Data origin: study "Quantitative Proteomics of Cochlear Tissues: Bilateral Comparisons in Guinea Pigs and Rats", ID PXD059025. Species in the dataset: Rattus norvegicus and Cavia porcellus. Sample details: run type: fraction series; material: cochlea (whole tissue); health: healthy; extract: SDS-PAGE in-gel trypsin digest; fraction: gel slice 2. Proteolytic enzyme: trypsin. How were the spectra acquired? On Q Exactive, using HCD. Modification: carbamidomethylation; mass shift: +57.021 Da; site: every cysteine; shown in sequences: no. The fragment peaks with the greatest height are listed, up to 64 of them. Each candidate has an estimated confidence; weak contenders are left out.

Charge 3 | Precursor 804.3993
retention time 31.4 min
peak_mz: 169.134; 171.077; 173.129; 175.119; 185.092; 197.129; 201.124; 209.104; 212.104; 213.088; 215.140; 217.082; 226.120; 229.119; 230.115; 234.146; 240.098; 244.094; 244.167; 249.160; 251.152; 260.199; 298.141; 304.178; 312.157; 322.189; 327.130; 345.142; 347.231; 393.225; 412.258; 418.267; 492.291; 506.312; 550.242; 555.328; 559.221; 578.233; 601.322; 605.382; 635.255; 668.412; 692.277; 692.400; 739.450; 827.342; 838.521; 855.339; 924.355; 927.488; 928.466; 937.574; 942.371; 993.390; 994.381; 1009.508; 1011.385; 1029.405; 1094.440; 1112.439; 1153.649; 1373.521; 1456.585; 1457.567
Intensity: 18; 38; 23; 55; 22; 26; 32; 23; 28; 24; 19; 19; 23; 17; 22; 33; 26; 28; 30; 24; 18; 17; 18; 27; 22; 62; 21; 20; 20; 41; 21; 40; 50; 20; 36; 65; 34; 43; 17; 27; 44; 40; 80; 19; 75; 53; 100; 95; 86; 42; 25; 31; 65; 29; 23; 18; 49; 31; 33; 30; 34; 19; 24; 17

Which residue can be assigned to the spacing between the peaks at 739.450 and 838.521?
Gap 99.071: valine (V), residue mass 99.068.

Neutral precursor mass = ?
The m/z less the proton mass (1.00728), all multiplied by 3, is 2410.176 Da.

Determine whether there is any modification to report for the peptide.
Yes. What should be reported: cyclisation to pyroglutamate on the N-terminus.

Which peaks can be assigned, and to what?
201.124	y4-17^2
209.104	internal HA
212.104	a2
217.082	internal DT
230.115	internal TQ
234.146	y2
240.098	b2
244.094	internal QD
251.152	internal LH
322.189	internal ALH
327.130	internal TQD-18
345.142	internal TQD
347.231	y3
393.225	internal ALHA
418.267	y4
550.242	a5
555.328	y5
578.233	b5
635.255	b6
668.412	y6
692.277	b7
739.450	y7
827.342	a8
838.521	y8
855.339	b8
924.355	b9-18
937.574	y9
942.371	b9
1011.385	b10-18
1029.405	b10
1112.439	b11-18
1153.649	y11
1456.585	b14-18
1457.567	b14-17

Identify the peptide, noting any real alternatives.
(pyro)-QQNSHGGYSSTQDTVVALHALSK
Certainty: 99%
Other candidates: none in contention